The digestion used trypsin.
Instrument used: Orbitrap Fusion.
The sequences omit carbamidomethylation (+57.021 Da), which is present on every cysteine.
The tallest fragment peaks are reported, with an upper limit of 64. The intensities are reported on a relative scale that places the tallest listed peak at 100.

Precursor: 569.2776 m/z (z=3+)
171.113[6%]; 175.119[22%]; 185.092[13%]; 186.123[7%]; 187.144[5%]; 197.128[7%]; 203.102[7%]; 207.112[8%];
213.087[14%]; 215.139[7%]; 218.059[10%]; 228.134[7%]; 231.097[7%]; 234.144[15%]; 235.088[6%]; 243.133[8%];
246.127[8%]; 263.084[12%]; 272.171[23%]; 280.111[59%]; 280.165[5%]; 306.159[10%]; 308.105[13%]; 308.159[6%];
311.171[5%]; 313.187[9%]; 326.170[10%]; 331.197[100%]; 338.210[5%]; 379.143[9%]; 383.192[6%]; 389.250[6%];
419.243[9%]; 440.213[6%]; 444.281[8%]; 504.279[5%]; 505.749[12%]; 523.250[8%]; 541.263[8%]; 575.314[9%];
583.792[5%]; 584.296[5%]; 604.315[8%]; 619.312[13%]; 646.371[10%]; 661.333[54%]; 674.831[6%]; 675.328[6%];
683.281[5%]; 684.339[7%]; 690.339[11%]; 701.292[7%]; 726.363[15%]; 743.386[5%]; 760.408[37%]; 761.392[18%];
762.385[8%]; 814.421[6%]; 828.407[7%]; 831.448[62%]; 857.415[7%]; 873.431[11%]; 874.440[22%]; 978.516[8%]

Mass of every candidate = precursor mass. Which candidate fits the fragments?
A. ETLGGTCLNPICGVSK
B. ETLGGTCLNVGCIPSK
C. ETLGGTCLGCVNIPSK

Result: B, ETLGGTCLNVGCIPSK. Ion matches (b and y): 4 for A, 8 for B and 5 for C.

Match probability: 99%
Fragment matches: 203.10 [a2], 213.09 [b2-H2O], 228.13 [internal LGG], 231.10 [b2], 234.14 [y2], 313.19 [y3-H2O], 326.17 [b3-H2O], 331.20 [y3], 383.19 [b4-H2O], 440.21 [b5-H2O], 444.28 [y4], 541.26 [b6-H2O], 604.32 [y5], 661.33 [y6], 701.29 [b7-H2O], 760.41 [y7], 857.42 [y8-NH3], 874.44 [y8]
Likely interfering peptide: KVEADLDGLADADTIR, charge 3, m/z 567.96; its peaks: 175.12 [y1], 389.25 [y3], 504.28 [y4], 575.31 [y5], 690.34 [y6], 828.41 [b8]